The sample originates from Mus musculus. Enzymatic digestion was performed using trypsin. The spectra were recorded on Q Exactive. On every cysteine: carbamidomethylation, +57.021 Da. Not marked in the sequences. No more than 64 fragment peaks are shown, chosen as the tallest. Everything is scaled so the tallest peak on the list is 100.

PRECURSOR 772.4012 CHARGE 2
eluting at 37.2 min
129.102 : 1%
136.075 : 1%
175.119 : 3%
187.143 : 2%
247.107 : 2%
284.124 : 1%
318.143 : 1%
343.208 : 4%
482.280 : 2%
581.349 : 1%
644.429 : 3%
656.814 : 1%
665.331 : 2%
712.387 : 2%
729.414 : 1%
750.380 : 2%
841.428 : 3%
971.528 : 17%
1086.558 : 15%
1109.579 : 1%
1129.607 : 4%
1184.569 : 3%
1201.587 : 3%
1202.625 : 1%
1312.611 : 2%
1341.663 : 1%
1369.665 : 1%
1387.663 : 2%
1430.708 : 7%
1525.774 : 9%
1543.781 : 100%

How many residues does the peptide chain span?
13 residues in total.

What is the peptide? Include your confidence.
LTQDDLEMVRPAR
Confidence in the match: 0.99

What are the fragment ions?
175.12: y1; 187.14: a2; 343.21: y3; 482.28: y4-17; 581.35: y5-17; 656.81: y11-17^2+; 665.33: y11^2+; 712.39: y6-17; 729.41: y6; 841.43: y7-17; 971.53: y8; 1086.56: y9; 1184.57: b10-17; 1201.59: b10; 1312.61: y11-17; 1369.67: b12; 1430.71: y12; 1543.78: prec

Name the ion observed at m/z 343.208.
m/z 343.208, ion y3, the last 3 residues (PAR), charge 1+.

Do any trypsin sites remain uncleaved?
Missed sites: 0.